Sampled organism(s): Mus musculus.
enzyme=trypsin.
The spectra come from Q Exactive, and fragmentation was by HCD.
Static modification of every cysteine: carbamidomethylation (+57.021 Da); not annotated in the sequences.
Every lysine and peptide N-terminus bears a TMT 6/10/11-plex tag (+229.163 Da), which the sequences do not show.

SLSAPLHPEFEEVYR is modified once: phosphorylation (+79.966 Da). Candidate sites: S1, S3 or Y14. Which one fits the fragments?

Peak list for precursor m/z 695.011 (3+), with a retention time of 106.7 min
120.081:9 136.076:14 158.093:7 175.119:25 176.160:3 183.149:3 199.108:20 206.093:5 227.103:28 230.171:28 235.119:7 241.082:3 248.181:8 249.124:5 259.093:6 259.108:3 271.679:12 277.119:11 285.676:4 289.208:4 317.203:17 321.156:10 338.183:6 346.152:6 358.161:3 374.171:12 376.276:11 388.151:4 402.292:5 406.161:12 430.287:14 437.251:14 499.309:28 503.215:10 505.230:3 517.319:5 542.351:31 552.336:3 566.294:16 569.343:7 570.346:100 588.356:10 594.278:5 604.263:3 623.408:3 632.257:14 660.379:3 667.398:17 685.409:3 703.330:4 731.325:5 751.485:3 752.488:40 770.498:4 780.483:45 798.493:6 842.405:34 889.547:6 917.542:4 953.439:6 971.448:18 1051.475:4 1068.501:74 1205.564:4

Site: S3. Peptide: SLS[+79.9663]APLHPEFEEVYR. What is seen for b1 at 317.203 and b2 at 430.287 fits S3 and does not fit S1. Localization to S3 is in line with y6 at 842.405, y7 at 971.448 and y8 at 1068.501; localization to Y14 is not.

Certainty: very high, 99%
Assigned peaks:
- 120.08: imm F
- 136.08: imm Y
- 158.09: y1-NH3
- 175.12: y1
- 199.11: internal PE-CO
- 227.10: internal PE
- 230.17: cleaved tag
- 235.12: internal HP
- 241.08: internal EE-H2O
- 249.12: internal EF-CO
- 259.09: internal EE
- 259.11: internal EF-H2O
- 277.12: internal EF
- 289.21: a1
- 317.20: b1
- 321.16: y2-NH3
- 338.18: y2
- 358.16: internal EEV
- 374.17: internal PEF
- 388.15: internal EFE-H2O
- 402.29: a2
- 406.16: internal EFE
- 430.29: b2
- 437.25: y3
- 499.31: b3-H3PO4
- 503.22: internal PEFE
- 505.23: internal FEEV
- 566.29: y4
- 570.35: b4-H3PO4
- 594.28: y9-H2O++
- 632.26: internal PEFEE
- 667.40: b5-H3PO4
- 731.33: internal PEFEEV
- 780.48: b6-H3PO4
- 842.41: y6
- 917.54: b7-H3PO4
- 953.44: y7-H2O
- 971.45: y7
- 1051.48: y8-NH3
- 1068.50: y8
- 1205.56: y9